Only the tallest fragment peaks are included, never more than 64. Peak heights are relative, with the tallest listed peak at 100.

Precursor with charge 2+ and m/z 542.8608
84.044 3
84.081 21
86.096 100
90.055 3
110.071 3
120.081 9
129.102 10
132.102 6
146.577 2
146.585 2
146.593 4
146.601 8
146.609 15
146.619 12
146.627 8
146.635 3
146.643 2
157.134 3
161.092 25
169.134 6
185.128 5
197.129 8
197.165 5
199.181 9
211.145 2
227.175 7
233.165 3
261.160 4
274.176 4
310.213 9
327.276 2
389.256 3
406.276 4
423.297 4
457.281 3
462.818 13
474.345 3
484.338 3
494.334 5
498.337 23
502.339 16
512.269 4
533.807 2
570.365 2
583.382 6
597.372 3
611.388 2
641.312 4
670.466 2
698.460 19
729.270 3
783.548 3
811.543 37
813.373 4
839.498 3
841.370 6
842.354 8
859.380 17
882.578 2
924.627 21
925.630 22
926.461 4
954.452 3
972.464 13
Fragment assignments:
- 90.055: y1 +A
- 161.092: y2 +A
- 274.176: y3 +L
- 583.382: y6 +PVL
- 389.256: b3 +KIF
- 502.339: b4 +L
- 698.460: b6 +PV
- 811.543: b7 +L
- 406.276: b7++
- 924.627: b8 +L
- 462.818: b8++
- 498.337: b9++ +A
- 474.345: a4
- 670.466: a6
- 783.548: a7
- 157.134: int(LA-CO)
- 169.134: int(PV-CO)
- 185.128: int(LA)
- 197.129: int(PV)
- 199.181: int(LL-CO)
- 211.145: int(LP)
- 227.175: int(LL)
- 233.165: int(IF-CO)
- 261.160: int(IF)
- 310.213: int(LPV)
- 423.297: int(LPVL)
- 457.281: int(FLPV)
- 494.334: int(PVLLA)
- 84.081: Imm-K-NH3
- 86.096: Imm-L/I
- 120.081: Imm-F
- 925.630: b8 13C
Ranking: {"KIFLPVLLAA": "99%"}
Mods: none
Calculated mass: 1083.7056 Da
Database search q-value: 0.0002
Protein's organism: Homo sapiens
Precursor neutral mass: 1083.707 Da
Order taken from the database: K1-F3, P5-V6

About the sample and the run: Organism(s): Homo sapiens. Sample details: run type: fraction series; strain: SK-N-MC expressing HLA-A*02:01; material: cells; health: Ewing sarcoma; treatment: interferon gamma; dose: 100 IU/mL; time: 24 h; extract: HLA class I peptides (bb7.2 immunoprecipitation); fraction: 6. Protease treatment was omitted before the peptides were measured. Instrument: Orbitrap Fusion, HCD.